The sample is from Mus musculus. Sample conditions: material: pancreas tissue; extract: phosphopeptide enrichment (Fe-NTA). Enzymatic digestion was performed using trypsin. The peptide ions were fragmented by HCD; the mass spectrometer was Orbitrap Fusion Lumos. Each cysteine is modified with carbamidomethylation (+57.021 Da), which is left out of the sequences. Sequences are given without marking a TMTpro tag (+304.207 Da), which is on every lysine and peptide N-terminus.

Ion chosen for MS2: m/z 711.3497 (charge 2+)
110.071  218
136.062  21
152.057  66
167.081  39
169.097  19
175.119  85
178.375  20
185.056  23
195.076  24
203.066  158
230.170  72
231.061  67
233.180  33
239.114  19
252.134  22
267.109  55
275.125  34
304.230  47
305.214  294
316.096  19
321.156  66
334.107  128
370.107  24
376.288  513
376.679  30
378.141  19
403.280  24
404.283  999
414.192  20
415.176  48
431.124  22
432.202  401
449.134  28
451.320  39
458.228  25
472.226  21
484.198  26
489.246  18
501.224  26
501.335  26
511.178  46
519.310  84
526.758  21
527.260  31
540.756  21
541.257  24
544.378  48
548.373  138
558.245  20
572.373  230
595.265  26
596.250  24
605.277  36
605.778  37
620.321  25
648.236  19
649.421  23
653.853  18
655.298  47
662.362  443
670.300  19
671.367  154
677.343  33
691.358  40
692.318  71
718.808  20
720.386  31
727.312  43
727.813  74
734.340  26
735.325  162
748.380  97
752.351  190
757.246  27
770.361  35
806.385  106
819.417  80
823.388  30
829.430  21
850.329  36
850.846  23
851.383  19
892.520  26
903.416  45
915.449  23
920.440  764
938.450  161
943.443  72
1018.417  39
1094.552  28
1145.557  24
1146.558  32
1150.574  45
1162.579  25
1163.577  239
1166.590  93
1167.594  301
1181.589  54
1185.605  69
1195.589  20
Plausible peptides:
1) VPAPPGS(ph)PCR, 99%
Calculated monoisotopic mass: 1420.6859 Da | Share of listed intensity explained: 51% | Cleavages seen: 5 of 9 | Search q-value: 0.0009 | Taxon: Mus musculus | Neutral mass: 1420.685 Da
Assignments: internal-PA at 169.097, y_1 at 175.119, internal-PPG at 252.134, cleaved tag at 305.214, a_1 at 376.288, y_7-H3PO4++ at 376.679, b_1 at 404.283, y_3-H2O at 414.192, y_3-NH3 at 415.176, y_3 at 432.202, y_4-H3PO4 at 501.224, b_2 at 501.335, a_3 at 544.378, y_5-H3PO4 at 558.245, b_3 at 572.373, y_6-H3PO4 at 655.298, p-H3PO4++ at 662.362, y_7-H3PO4 at 752.351, y_8-H3PO4 at 823.388, y_7 at 850.329, b_7-H3PO4 at 892.520, y_9-H3PO4 at 920.440, y_9 at 1018.417